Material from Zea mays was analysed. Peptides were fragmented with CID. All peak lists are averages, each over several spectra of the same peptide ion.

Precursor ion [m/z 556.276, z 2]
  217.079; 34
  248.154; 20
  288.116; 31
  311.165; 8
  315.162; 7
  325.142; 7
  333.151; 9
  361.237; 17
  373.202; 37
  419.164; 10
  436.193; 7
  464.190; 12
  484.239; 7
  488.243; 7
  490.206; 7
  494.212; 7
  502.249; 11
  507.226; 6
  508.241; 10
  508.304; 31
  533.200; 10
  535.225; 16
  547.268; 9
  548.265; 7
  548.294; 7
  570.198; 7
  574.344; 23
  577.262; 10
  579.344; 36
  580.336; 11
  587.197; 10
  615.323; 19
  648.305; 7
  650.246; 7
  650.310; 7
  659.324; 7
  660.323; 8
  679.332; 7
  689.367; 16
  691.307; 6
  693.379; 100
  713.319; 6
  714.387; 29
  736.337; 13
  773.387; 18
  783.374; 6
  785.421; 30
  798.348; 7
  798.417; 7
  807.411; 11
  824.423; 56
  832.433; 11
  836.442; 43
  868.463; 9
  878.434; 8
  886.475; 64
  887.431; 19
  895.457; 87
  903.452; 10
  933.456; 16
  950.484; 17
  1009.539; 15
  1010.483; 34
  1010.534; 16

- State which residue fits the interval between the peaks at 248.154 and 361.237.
  With a residue mass of 113.084, leucine or isoleucine (L/I) matches the gap of 113.083.

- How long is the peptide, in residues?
  It has 10 residues.

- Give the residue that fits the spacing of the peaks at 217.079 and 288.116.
  The gap comes to 71.037. The residue that fits is alanine (A), residue mass 71.037.

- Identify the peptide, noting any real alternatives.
  TDAMNAFITK
Probability: 99%
Next best: none in contention

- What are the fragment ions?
  y6 = 693.379 | y8 = 895.457 | y7 = 824.423 | y5 = 579.344 | y9 = 1010.483 | b2 = 217.079 | y4 = 508.304 | b3 = 288.116 | y2 = 248.154 | y3 = 361.237 | int. MNAF = 464.190 | y7-17 = 807.411 | b5 = 533.200 | b6-17 = 587.197 | int. NAF = 333.151 | prec-18^2 = 547.268 | y8-17 = 878.434

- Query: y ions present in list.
  y2, y3, y4, y5, y6, y7, y8 and y9.

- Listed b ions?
  b2, b3 and b5.

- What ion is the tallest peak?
  m/z 693.379 represents y6, namely the last 6 residues (NAFITK), charge 1+.